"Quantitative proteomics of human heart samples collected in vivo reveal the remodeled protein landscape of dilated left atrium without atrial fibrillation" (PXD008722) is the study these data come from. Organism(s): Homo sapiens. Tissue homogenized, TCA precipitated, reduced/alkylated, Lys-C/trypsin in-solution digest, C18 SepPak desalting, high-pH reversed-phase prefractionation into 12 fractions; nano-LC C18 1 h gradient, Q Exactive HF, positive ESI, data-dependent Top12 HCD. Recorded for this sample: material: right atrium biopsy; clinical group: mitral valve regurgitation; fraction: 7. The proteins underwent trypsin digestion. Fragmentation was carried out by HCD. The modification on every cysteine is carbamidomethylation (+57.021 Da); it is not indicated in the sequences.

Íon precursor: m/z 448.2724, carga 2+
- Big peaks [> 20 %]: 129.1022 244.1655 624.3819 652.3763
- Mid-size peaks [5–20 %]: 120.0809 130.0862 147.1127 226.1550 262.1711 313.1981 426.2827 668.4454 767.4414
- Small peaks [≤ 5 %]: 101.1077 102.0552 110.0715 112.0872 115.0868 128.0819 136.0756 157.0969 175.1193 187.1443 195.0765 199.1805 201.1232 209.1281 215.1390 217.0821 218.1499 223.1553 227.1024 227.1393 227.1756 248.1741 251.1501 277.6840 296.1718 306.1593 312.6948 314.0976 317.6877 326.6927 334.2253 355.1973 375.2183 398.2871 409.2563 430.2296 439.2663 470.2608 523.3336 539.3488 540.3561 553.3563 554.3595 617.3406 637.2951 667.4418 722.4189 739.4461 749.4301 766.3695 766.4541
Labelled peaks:
m/z 101.11: immonium K
m/z 102.06: immonium E
m/z 112.09: immonium R-17
m/z 129.10: a2
m/z 130.09: y1-17
m/z 147.11: y1
m/z 157.10: b2
m/z 226.16: y2-18
m/z 227.10: internal PE
m/z 227.14: y2-17
m/z 244.17: y2
m/z 262.17: b5^2
m/z 296.17: b3-17
m/z 313.20: b3
m/z 317.69: b6-18^2
m/z 326.69: b6^2
m/z 355.20: y3-18
m/z 375.22: b7^2
m/z 398.29: a4
m/z 409.26: b4-17
m/z 426.28: b4
m/z 439.27: precursor-18^2
m/z 470.26: y4
m/z 523.33: b5
m/z 624.38: a6
m/z 652.38: b6
m/z 722.42: y6-17
m/z 739.45: y6
m/z 749.43: b7
Possible identities: {"GVRLPEPK": 0.99}
Modifications: none; Chemical formula: C40H70N12O11; Intensity explained: 81%; Bonds covered: 6 of 7; Protein: Isoform 4 of Microtubule-associated protein 4 (MAP4, P27816-4); Residues: 327-334; Species: Homo sapiens; Precursor neutral mass: 894.530 Da